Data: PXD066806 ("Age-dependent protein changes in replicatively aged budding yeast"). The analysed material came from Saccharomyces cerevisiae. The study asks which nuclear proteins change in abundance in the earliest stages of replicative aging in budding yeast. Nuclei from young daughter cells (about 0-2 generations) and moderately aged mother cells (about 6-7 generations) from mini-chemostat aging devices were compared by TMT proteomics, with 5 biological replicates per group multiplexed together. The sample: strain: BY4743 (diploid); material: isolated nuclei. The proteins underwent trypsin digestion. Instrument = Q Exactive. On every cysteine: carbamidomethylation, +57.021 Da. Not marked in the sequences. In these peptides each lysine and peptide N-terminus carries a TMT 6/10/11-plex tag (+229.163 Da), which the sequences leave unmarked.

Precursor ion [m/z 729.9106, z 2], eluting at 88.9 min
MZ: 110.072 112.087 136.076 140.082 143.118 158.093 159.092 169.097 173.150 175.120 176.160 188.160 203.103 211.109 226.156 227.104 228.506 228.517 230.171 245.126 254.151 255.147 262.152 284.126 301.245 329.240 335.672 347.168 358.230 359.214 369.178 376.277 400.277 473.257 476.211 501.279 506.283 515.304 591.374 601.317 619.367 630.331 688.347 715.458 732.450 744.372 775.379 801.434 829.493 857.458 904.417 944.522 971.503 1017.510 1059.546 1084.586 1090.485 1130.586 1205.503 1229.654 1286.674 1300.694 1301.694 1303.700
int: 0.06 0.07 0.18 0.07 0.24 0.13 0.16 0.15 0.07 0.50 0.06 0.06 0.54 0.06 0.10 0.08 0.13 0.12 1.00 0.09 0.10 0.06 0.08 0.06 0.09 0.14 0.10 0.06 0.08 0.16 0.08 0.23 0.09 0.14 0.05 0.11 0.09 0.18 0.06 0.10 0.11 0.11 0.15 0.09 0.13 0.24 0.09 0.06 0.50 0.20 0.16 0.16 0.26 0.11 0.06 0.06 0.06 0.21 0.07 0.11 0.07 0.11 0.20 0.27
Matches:
1. VADDGGLNLISR	99%
Modifications: only the fixed ones
Calculated monoisotopic mass: 1457.8041 Da
Explained intensity: 45%
Residues whose order the peaks leave open: none
Labelled peaks: 175.120 (y1) | 262.152 (y2) | 358.230 (y6^2) | 829.493 (y8) | 944.522 (y9) | 1059.546 (y10) | 1130.586 (y11) | 329.240 (b1) | 400.277 (b2) | 515.304 (b3) | 630.331 (b4) | 744.372 (b6) | 857.458 (b7) | 971.503 (b8) | 1084.586 (b9) | 158.093 (y1-NH3) | 245.126 (y2-NH3) | 301.245 (a1) | 112.087 (R-NH3 immonium) | 230.171 (cleaved tag)